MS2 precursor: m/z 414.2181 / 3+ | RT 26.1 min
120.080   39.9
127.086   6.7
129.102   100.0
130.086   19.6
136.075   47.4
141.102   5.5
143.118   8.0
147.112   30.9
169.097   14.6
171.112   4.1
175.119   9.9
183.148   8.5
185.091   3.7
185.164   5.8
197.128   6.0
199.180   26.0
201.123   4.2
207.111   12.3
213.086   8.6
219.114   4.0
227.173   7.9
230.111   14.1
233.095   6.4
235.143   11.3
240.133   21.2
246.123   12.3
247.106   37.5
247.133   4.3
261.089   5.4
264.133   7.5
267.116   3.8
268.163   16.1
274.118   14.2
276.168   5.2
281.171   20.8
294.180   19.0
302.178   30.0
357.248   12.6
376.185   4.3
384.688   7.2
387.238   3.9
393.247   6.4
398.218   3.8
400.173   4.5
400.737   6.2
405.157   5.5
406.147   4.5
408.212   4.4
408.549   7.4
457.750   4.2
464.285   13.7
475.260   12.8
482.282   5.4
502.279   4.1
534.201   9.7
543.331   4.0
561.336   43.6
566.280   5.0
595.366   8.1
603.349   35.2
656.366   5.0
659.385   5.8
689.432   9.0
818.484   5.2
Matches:
1. QYMEKPAVFK 0.99
Mods: none | Calculated monoisotopic mass: 1239.6322 Da | Mass error: +0.2 ppm | Matched intensity: 52% | Backbone bonds with an ion: 7 of 9 | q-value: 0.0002 | From protein: UBC core domain-containing protein (ubc-20, Q9TZ69) | Measured neutral mass: 1239.632 Da | Residues whose order the peaks leave open: Q1-Y2, M3-E4
Peaks accounted for:
- 129.102: y1-H2O
- 136.075: immonium Y
- 561.336: y5
- 120.080: immonium F
- 147.112: y1
- 281.171: y5²⁺
- 130.086: y1-NH3
- 294.180: y2
- 268.163: internal PAV
- 274.118: b2-H2O
- 464.285: y4
- 475.260: y8²⁺
- 534.201: b4-H2O
- 689.432: y6
- 264.133: a2
- 393.247: y3
- 400.737: y7-H2O²⁺
- 197.128: y3²⁺
- 405.157: b3-H2O
- 276.168: y2-H2O
- 408.212: parent-H2O³⁺

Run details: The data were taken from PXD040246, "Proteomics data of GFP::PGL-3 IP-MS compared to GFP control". Sampled organism(s): Caenorhabditis elegans. The sample: material: embryos; treatment: heat stress (26 °C); extract: GFP-Trap immunoprecipitation. Protease used: trypsin. MS/MS on Orbitrap Exploris 480, fragmentation by HCD.